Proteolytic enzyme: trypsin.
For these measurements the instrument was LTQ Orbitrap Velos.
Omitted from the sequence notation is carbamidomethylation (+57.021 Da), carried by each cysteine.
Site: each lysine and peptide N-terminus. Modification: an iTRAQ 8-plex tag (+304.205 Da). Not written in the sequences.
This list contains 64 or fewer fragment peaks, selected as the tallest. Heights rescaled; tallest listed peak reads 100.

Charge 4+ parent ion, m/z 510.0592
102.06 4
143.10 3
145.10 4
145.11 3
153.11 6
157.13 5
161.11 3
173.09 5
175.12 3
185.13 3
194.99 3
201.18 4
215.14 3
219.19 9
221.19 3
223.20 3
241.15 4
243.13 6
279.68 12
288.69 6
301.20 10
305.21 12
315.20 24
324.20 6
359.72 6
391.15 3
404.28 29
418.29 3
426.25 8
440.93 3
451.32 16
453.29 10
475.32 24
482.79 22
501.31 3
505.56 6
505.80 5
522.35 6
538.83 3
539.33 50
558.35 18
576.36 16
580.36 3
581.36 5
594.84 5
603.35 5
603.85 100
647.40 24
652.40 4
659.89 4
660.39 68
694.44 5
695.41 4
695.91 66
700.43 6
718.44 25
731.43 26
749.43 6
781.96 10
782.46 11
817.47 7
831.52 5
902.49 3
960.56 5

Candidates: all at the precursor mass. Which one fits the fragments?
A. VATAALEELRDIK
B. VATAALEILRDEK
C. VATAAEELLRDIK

B
Matched ions (b and y): 15 for A, 18 for B and 11 for C.

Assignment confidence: very strong, 99%
Matched peaks: 102.06 = Imm-E, 145.10 = int AT-CO, 173.09 = int AT, 215.14 = int LE-CO, 243.13 = int LE, 305.21 = intact tag, 404.28 = b1, 426.25 = y4(2+), 451.32 = y1, 475.32 = b2, 482.79 = y5(2+), 505.56 = precursor-H2O(4+), 505.80 = precursor-NH3(4+), 539.33 = y6(2+), 558.35 = b3-H2O, 576.36 = b3, 580.36 = y2, 594.84 = y7-H2O(2+), 603.85 = y7(2+), 647.40 = b4, 660.39 = y8(2+), 695.91 = y9(2+), 700.43 = b5-H2O, 718.44 = b5, 731.43 = y10(2+), 781.96 = y11(2+), 782.46 = y11(2+) M+1, 817.47 = y12(2+), 831.52 = b6, 960.56 = b7